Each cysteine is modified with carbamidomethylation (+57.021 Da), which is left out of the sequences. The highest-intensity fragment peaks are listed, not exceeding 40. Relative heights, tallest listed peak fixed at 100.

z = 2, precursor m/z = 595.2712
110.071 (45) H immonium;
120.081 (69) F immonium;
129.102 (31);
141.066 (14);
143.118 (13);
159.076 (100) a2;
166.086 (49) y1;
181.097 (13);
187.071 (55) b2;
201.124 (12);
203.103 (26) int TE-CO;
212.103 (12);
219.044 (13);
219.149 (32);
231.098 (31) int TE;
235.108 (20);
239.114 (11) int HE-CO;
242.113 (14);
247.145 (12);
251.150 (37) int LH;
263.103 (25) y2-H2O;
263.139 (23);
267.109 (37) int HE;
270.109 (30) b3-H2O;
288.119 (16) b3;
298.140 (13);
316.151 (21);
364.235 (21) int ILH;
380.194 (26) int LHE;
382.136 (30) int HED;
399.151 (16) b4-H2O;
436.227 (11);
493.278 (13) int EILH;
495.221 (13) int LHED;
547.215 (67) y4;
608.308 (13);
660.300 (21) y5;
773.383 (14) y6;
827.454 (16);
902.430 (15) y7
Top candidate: DATEILHEDF, almost certain
Mods: none
Formula: C52H76N12O20
Theoretical neutral mass: 1188.5299 Da
Error: -1.7 ppm
Intensity explained: 73%
Cleavages seen: 6 of 9
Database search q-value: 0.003
From protein: 26S protease regulatory subunit 6A (rpt-5, O76371)
Protein positions: 402-411
Species: Caenorhabditis elegans
Termini: one end was not made by the enzyme

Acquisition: The sample was sourced from Caenorhabditis elegans. Sample conditions: strain: syp-4::ha(ie29); gfp::cosa-1(meIs8); genotype: HA-tagged SYP-4, GFP-tagged COSA-1; material: meiotic nuclei from germline; time: young adult (48 hours after L1); medium: peptone-enriched nematode growth medium with E. coli OP50; treatment: bait: anti-HA antibody (SYP-4::HA); extract: anti-HA immunoprecipitation, in-gel digestion. The peptides result from digestion with chymotrypsin.